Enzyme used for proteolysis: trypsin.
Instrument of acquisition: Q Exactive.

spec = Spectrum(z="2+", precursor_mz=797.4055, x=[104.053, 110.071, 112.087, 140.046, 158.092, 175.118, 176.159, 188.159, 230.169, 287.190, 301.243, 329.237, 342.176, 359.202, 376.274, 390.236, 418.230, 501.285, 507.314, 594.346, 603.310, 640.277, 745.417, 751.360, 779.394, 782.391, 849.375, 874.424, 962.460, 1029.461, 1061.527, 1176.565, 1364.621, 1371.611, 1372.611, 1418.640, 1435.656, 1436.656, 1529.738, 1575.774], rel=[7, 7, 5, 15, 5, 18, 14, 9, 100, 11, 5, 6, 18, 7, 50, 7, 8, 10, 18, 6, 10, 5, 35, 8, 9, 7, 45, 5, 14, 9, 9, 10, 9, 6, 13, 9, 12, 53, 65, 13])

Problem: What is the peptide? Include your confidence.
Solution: (+229.16)-GMGGAMDLVSSPSR
Match confidence: high, 90%

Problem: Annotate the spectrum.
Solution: 104.053 = imm M; 112.087 = imm R-NH3; 158.092 = y1-NH3; 175.118 = y1; 230.169 = intact tag; 287.190 = b1; 342.176 = y3-NH3; 359.202 = y3; 390.236 = a2; 418.230 = b2; 603.310 = b5; 745.417 = y7; 849.375 = b7; 962.460 = b8; 1061.527 = b9; 1176.565 = y12

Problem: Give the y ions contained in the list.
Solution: y1, y3, y7 and y12.

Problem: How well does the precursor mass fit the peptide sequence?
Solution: The expected m/z is 797.4000, making the error +7.0 ppm.

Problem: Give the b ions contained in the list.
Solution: b1, b2, b5, b7, b8 and b9.

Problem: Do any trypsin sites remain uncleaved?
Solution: No site was missed.